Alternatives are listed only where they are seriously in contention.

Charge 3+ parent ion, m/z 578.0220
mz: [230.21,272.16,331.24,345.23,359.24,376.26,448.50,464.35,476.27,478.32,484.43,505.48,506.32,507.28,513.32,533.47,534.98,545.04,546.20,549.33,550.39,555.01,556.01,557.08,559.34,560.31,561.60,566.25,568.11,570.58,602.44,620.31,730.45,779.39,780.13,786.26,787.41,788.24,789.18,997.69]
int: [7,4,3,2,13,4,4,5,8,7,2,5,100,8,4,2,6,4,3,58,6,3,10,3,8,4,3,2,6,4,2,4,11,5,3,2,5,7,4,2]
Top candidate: [TMT6plex]-VK[TMT6plex]PLATAVFGDR - 90%
Error: -0.4 ppm | Species: Synechococcus elongatus | Order not shown by the fragments: V1-A5, V8-D11
Fragment ions: 272.16 is y2-H2O, 476.27 is y4-H2O, 484.43 is b5++, 534.98 is b6++, 570.58 is b7++, 779.39 is b11++

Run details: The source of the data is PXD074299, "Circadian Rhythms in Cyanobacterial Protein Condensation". In terms of species, the sample is from Synechococcus elongatus PCC 7942 = FACHB-805. Conditions of this sample: strain: PCC 7942; time: dusk; extract: insoluble pellet fraction. Digestion was done with trypsin. Fragmentation by CID; spectra measured on Orbitrap Fusion Lumos. The fragment scans are low resolution (about ±0.5 m/z).